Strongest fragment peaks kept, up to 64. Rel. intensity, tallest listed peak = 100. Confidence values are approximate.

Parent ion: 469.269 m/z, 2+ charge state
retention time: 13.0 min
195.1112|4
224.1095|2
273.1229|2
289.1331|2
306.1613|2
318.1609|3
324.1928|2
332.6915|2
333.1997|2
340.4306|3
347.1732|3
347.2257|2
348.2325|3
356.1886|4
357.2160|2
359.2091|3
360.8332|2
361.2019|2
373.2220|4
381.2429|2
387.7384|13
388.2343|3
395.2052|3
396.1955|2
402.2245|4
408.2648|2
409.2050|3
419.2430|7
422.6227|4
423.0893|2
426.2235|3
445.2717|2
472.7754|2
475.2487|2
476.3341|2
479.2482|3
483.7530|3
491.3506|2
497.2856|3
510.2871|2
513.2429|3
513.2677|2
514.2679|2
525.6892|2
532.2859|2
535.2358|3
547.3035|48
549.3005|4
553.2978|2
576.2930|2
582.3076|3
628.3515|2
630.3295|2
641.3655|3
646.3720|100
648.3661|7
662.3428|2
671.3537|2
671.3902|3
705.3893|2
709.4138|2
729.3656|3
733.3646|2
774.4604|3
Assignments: y2 +MR (306.1613), y3 +L (419.2430), y4 +Q (547.3035), y5 +V (646.3720), y6 +K (774.4604), y6²⁺ (387.7384), y2-NH3 (289.1331), y3-NH3 (402.2245), b3-H2O (373.2220)
Top candidate: YKVQLMR - almost certain
Mods: none
Monoisotopic mass: 936.5215 Da
Explained intensity: 56%
Cleavages seen: 5 of 6
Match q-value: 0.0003

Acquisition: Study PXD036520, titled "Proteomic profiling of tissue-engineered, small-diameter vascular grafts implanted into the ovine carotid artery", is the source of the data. Species: Ovis aries. Proteins were proteolysed with trypsin. MS instrument: timsTOF Pro.